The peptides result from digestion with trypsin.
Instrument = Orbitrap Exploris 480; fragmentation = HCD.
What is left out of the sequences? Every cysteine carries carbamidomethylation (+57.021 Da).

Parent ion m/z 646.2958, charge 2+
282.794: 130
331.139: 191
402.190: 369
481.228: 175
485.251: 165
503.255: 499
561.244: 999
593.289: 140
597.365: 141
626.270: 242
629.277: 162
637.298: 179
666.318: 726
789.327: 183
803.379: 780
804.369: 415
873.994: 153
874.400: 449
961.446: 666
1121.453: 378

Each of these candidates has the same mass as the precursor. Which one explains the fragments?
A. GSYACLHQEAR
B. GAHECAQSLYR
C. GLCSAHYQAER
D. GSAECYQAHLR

Answer: C

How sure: confident, 99%
Peaks accounted for:
331.139: b3
402.190: y6(2+)
481.228: y8(2+)
485.251: y4-H2O
503.255: y4
561.244: y9(2+)
626.270: b6
637.298: precursor-H2O(2+)
666.318: y5
789.327: b7
803.379: y6
874.400: y7
961.446: y8